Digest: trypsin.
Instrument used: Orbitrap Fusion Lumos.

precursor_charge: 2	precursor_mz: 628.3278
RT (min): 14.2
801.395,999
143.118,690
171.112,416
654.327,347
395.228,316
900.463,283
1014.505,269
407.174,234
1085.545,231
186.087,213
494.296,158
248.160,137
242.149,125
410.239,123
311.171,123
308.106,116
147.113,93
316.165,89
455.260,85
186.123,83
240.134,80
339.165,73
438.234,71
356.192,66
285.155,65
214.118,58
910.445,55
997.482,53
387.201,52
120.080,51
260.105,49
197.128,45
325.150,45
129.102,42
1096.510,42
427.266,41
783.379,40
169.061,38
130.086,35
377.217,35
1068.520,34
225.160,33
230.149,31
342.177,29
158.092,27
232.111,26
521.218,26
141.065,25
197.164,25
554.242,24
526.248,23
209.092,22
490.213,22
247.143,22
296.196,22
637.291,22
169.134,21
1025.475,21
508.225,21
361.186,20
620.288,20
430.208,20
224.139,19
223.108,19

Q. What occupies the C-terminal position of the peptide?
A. K, lysine.

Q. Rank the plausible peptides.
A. GLANVFC(+57.02)VFTK
P(correct): 0.99

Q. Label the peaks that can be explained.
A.
immonium F 120.08
y1-18 129.10
y1-17 130.09
a2 143.12
y1 147.11
int AN-28 158.09
b2 171.11
int AN 186.09
int NV-28 186.12
int NV 214.12
b3-18 224.14
y2-18 230.15
int C(+57.02)V-28 232.11
b3 242.15
int VF 247.14
y2 248.16
int C(+57.02)V 260.11
int ANV 285.16
int FC(+57.02) 308.11
b4-17 339.17
b4 356.19
int NVF 361.19
y3-18 377.22
y3 395.23
int VFC(+57.02) 407.17
a5 427.27
b5-17 438.23
b5 455.26
y4 494.30
int C(+57.02)VFT 508.23
int NVFC(+57.02) 521.22
int FC(+57.02)VF 554.24
y5 654.33
y6-18 783.38
y6 801.40
y7 900.46
y8-17 997.48
y8 1014.51
y9-17 1068.52
y9 1085.55

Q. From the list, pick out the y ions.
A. y1, y2, y3, y4, y5, y6, y7, y8 and y9.

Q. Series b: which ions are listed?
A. b2, b3, b4 and b5.

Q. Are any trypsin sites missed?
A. Count: 0.

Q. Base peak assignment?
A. m/z 801.395 is y6: the last 6 residues (FCVFTK), charge 1+.